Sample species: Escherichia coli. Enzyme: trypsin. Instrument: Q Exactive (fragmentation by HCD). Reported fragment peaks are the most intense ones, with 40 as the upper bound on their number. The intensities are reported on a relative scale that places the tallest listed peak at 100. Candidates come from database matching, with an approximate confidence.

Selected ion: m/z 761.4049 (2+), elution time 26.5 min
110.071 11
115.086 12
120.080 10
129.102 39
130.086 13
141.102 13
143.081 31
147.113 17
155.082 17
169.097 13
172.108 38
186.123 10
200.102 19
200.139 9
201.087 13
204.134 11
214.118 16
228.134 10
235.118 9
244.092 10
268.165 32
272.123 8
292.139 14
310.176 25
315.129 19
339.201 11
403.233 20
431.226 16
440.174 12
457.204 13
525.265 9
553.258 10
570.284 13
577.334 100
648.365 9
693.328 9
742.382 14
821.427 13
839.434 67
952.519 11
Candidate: AAAENIIPH[Carbamidomethyl]TTGAAK
Certainty: 55%
Next best: none of these (45%)
Peak identities:
110.071 11 imm(H)
115.086 12 a2
120.080 10 ?
129.102 39 y1-H2O
130.086 13 y1-NH3
141.102 13 ?
143.081 31 b2
147.113 17 y1
155.082 17 ?
169.097 13 ?
172.108 38 ?
186.123 10 a3
200.102 19 GAA internal
200.139 9 y2-H2O
201.087 13 ?
204.134 11 ?
214.118 16 b3
228.134 10 ?
235.118 9 ?
244.092 10 ?
268.165 32 ?
272.123 8 AAE internal
292.139 14 ?
310.176 25 ?
315.129 19 AEN internal
339.201 11 ?
403.233 20 ?
431.226 16 ?
440.174 12 b5-NH3
457.204 13 b5
525.265 9 ?
553.258 10 b6-NH3
570.284 13 b6
577.334 100 ?
648.365 9 ?
693.328 9 ?
742.382 14 y7
821.427 13 y8-H2O
839.434 67 y8
952.519 11 y9